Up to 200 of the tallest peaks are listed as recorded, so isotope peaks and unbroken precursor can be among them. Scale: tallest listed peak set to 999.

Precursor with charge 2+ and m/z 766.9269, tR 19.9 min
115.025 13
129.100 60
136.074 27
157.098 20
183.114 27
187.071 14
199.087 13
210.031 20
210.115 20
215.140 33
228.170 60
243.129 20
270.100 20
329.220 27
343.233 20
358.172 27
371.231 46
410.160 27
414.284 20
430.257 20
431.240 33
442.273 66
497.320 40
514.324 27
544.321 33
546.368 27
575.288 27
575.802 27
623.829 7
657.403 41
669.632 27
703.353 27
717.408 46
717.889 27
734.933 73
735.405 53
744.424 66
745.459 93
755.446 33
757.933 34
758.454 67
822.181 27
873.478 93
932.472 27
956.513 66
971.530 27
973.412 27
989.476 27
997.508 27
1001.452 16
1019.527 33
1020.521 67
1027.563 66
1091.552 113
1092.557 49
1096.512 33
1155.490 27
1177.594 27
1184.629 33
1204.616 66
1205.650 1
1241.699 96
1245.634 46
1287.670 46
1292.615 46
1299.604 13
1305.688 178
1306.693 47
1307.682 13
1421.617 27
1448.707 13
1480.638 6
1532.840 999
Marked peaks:
mz,ion
431.240,y(4)
544.321,y(5) +L
657.403,y(6) +I
758.454,y(7) +T
873.478,y(8) +D
1020.521,y(9) +M[Oxidation]
1091.552,y(10) +A
1204.616,y(11) +L
1305.688,y(12) +T
228.170,b(2) +VK
329.220,b(3) +T
956.513,y(9)-CH4SO
1287.670,y(12)-H2O
971.530,b(9)-H2O
734.933,precursor-CH4SO 2+
757.933,precursor-H2O 2+
1532.840,precursor
343.233,int. KTL
1092.557,y(10) M+1
1306.693,y(12) M+1
Putative IDs:
1. VKTLAM[Oxidation]DTILANAR [99%]
Theoretical neutral mass: 1531.8392 Da
Explained intensity: 57%
Protein: Glucosamine-6-phosphate deaminase 1 (GNPDA1, P46926)
Position in protein: 159-172
Organism: Homo sapiens
Residues whose order the peaks leave open: V1-K2, A11-R14

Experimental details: The study covers Homo sapiens and Trypanosoma cruzi cruzi. The study develops an affinity chromatography protocol to deplete glycoproteins, albumin and immunoglobulins from mucinous pseudomyxoma peritonei tumours so that their proteome can be measured. Soft and hard mucin samples from low- and high-grade tumours were compared with control appendix and normal colon tissue by SWATH label-free quantification. The protease used was trypsin. MS/MS acquired on TripleTOF 6600.